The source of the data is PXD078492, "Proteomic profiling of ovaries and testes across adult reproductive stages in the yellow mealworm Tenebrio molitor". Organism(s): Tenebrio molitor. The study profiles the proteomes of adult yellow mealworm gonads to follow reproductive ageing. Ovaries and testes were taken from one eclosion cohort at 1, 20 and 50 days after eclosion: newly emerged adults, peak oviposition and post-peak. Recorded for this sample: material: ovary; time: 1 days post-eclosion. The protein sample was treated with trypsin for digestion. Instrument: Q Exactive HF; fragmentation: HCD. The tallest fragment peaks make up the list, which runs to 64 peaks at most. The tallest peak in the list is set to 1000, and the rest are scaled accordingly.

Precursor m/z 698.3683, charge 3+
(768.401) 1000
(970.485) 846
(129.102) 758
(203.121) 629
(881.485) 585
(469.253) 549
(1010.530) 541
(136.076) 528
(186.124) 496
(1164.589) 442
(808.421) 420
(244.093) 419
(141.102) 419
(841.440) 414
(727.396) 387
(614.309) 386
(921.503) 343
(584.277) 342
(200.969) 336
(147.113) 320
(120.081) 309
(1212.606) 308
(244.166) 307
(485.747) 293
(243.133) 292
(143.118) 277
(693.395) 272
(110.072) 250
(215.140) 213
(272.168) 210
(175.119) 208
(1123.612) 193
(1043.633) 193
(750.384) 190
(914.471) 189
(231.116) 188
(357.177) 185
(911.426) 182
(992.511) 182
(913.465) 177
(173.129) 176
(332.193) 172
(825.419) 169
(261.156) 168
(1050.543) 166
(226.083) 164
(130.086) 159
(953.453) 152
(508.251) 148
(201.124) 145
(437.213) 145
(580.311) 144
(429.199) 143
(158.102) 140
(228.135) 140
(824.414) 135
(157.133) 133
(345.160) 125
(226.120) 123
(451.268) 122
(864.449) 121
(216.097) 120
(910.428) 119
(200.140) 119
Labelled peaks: imm. H 110.07, y1-18 129.10, y1-17 130.09, b2-18^2+ 141.10, y1 147.11, b1 186.12, int IN-28 200.14, int LE-28 215.14, int NE-28 216.10, int NE-18 226.08, int IN 228.14, int LE 243.13, int NE 244.09, y2 261.16, y3 332.19, int INE 357.18, int LEAD 429.20, int ALDH 437.21, y4 469.25, b8^2+ 485.75, y5 584.28, b5 614.31, b6 727.40, y7-18 750.38, y7 768.40, b7-17 824.41, b7 841.44, y8-17 864.45, y8 881.49, b8-17 953.45, b8 970.49, y9-18 992.51, y9 1010.53, y10 1123.61, b10 1212.61
Likeliest peptide: [Carbamidomethyl]-KLEADINELEIALDHANK
Chance of being right: 0.65
Next best: K[Carbamidomethyl]LEADINELEIALDHANK (confidence 0.10); KLE[Carbamidomethyl]ADINELEIALDHANK (confidence 0.05); KLEAD[Carbamidomethyl]INELEIALDHANK (confidence 0.05)
Positional isomers that this scan does not fully resolve.
Source protein: Myosin heavy chain, muscle (GEV33_005107, A0A8J6HQ90) | Location: 2019-2036 | Organism: Tenebrio molitor